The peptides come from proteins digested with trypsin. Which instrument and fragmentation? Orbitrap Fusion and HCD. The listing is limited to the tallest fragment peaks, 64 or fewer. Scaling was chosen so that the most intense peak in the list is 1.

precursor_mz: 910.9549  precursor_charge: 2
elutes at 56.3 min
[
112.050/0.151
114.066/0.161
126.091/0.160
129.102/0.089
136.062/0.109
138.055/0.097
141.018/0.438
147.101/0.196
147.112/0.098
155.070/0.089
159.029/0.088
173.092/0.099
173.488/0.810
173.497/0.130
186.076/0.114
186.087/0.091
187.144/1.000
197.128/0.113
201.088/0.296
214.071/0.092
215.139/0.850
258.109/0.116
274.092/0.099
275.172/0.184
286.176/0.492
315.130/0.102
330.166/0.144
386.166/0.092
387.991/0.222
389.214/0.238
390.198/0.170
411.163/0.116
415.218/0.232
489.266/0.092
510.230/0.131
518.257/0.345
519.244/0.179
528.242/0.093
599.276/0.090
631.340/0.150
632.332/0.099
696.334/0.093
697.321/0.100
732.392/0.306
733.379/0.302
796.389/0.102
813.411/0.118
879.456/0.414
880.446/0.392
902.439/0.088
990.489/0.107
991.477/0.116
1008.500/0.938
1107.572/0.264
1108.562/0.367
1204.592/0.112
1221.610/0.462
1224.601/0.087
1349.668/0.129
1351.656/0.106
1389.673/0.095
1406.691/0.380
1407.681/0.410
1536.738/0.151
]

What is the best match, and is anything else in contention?
* TLAEGQNVEFTIENGAK (99%)

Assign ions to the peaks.
147.11 = y1 +K, 275.17 = y3 +GA, 389.21 = y4 +N, 518.26 = y5 +E, 631.34 = y6 +I, 732.39 = y7 +T, 879.46 = y8 +F, 1008.50 = y9 +E, 1107.57 = y10 +V, 1221.61 = y11 +N, 1349.67 = y12 +Q, 1406.69 = y13 +G, 215.14 = b2 +TL, 286.18 = b3 +A, 415.22 = b4 +E, 813.41 = b8, 129.10 = y1-H2O, 990.49 = y9-H2O, 991.48 = y9-NH3, 1204.59 = y11-NH3, 1389.67 = y13-NH3, 197.13 = b2-H2O, 696.33 = b7-H2O, 697.32 = b7-NH3, 796.39 = b8-NH3, 187.14 = a2, 902.44 = precursor-NH3 2+, 173.09 = internal-AE-CO, 186.09 = internal-GQ, 201.09 = internal-AE, 258.11 = internal-AEG, 315.13 = internal-EGQ, 386.17 = internal-AEGQ

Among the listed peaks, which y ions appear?
y1, y3, y4, y5, y6, y7, y8, y9, y10, y11, y12 and y13.